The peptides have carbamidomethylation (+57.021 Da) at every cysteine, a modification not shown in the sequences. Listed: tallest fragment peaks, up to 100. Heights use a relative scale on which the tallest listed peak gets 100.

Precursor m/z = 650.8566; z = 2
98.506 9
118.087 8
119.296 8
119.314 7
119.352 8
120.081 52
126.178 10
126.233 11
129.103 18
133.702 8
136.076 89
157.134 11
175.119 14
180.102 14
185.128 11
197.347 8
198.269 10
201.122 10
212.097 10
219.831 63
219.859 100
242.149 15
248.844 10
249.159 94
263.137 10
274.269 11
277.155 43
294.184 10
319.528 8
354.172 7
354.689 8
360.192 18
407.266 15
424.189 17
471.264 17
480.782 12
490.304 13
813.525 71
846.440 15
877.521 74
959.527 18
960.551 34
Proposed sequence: YLM(+15.99)PLLM(+15.99)LFK (0.90)
Molecular formula: C63H101N11O14S2
Intensity explained: 53%
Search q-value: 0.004
Source protein: RE71995p (Osi9, Q8SZP1)
Organism: Drosophila melanogaster
Measured neutral mass: 1299.699 Da
Fragment ions: y2 = 294.184, y3 = 407.266, y7 = 877.521, b2 = 277.155, b3 = 424.189, y1-H2O = 129.103, y4-CH4SO = 490.304, y7-CH4SO = 813.525, b3-CH4SO = 360.192, a2 = 249.159, int LM(+15.99)PL = 471.264, immonium F = 120.081, immonium Y = 136.076

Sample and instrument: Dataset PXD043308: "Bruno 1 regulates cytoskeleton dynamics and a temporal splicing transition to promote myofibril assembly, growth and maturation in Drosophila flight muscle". Biological source: Drosophila melanogaster. Sample conditions: material: flight muscle. The digestion used trypsin. Acquisition details: instrument Q Exactive HF, fragmentation HCD.